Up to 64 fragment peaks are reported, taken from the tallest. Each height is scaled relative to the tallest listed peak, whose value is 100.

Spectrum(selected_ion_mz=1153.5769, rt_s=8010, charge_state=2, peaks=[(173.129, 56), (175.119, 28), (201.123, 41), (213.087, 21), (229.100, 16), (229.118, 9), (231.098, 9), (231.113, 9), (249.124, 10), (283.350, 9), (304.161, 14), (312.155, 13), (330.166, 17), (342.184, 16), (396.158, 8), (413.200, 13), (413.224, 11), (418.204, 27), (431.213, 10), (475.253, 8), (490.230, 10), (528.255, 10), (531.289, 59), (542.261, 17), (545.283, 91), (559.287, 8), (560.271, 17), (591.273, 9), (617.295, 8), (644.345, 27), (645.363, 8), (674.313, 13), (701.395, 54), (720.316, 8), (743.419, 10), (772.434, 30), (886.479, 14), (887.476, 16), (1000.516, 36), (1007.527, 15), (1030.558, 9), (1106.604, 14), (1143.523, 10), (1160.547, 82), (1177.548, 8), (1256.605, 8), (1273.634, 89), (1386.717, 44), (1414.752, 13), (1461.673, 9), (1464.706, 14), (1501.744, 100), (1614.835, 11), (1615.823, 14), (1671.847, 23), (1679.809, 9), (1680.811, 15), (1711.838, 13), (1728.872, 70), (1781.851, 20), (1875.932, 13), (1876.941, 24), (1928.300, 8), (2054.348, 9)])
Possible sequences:
1. TVETFGGIDILC(cam)NNAGILNER 99%
Formula: C98H160N28O34S | Monoisotopic mass: 2305.1372 Da | Precursor error: +0.9 ppm | Cleavages seen: 18 of 20 | Taxon: Dicentrarchus labrax | Neutral mass: 2305.139 Da
Interpreted peaks: 175.119 = y1+; 304.161 = y2+; 418.204 = y3+; 531.289 = y4+; 701.395 = y6+; 772.434 = y7+; 886.479 = y8+; 1000.516 = y9+; 1160.547 = y10+; 1273.634 = y11+; 1386.717 = y12+; 1501.744 = y13+; 1614.835 = y14+; 1671.847 = y15+; 1728.872 = y16+; 1875.932 = y17+; 201.123 = b2+; 330.166 = b3+; 431.213 = b4+; 1143.523 = y10-NH3+; 1256.605 = y11-NH3+; 1711.838 = y16-NH3+; 312.155 = b3-H2O+; 413.200 = b4-H2O+; 560.271 = b5-H2O+; 617.295 = b6-H2O+; 674.313 = b7-H2O+; 173.129 = a2+; 213.087 = internal-ET-H2O; 229.118 = internal-VE; 231.098 = internal-ET; 231.113 = internal-TF-H2O; 249.124 = internal-TF; 887.476 = y8+ iso1; 1876.941 = y17+ iso1

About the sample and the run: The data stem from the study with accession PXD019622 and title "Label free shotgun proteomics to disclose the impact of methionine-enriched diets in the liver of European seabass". The sample was taken from Dicentrarchus labrax. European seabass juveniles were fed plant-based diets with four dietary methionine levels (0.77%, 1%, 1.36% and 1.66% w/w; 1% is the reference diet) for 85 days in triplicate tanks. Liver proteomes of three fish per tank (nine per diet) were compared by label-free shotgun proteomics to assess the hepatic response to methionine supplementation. Sample conditions: material: liver; time: 85 days of feeding. Digestion was done with trypsin. Instrument used: Q Exactive.